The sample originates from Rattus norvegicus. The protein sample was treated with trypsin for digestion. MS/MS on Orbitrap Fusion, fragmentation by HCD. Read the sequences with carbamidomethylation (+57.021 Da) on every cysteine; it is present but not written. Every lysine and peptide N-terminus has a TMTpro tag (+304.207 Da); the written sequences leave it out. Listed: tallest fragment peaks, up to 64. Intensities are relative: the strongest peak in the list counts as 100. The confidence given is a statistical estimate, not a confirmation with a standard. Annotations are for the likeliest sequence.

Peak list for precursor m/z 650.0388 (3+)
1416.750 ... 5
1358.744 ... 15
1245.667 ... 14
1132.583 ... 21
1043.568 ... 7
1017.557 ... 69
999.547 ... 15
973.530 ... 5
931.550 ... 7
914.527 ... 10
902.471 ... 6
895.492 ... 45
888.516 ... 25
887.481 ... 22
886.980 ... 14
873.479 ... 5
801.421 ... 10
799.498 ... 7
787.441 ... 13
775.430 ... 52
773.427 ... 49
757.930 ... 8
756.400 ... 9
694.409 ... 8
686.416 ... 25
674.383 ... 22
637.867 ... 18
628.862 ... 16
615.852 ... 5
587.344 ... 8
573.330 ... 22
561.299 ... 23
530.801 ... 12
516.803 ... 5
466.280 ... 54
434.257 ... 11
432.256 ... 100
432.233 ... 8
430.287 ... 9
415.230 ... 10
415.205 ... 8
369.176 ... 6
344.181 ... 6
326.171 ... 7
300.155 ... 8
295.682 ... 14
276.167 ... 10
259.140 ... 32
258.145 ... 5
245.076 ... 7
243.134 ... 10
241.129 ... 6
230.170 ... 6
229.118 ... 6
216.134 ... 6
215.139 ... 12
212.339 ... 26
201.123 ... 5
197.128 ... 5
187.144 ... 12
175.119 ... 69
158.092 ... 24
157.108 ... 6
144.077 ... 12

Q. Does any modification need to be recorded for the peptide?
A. No, none.

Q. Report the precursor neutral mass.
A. It is 1947.095 Da, since (m/z − 1.00728) × 3 gives that value.

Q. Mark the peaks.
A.
m/z 432.256: y4
m/z 1017.557: y9
m/z 175.119: y1
m/z 466.280: b5++
m/z 775.430: y7
m/z 259.140: y2-NH3
m/z 686.416: b3-NH3
m/z 888.516: y8
m/z 158.092: y1-NH3
m/z 561.299: y5
m/z 573.330: b2-NH3
m/z 674.383: y6
m/z 1132.583: y10
m/z 637.867: b8++
m/z 628.862: b8-H2O++
m/z 999.547: y9-H2O
m/z 1358.744: y12
m/z 1245.667: y11
m/z 295.682: b2++
m/z 787.441: b11++
m/z 530.801: b6++
m/z 215.139: int(LT)
m/z 187.144: int(LT-CO)
m/z 434.257: b1
m/z 415.230: y4-NH3
m/z 276.167: y2
m/z 914.527: b5-NH3
m/z 243.134: int(EL)
m/z 587.344: b7++
m/z 694.409: b9++
m/z 757.930: y13++
m/z 300.155: int(LEG)
m/z 326.171: int(ELT-H2O)
m/z 245.076: int(DE)
m/z 931.550: b5
m/z 1043.568: b6-NH3
m/z 799.498: b4-NH3
m/z 157.108: y1-H2O
m/z 344.181: int(ELT)
m/z 229.118: int(LD)
m/z 258.145: int(GVT)
m/z 201.123: int(VT)
m/z 197.128: int(LT-H2O)

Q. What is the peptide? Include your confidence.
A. ERLLDELTLEGVTR
P(correct): 0.99

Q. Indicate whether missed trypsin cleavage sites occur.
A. 1, after R2.

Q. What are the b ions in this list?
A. b1, b2, b5, b6, b7, b8, b9 and b11.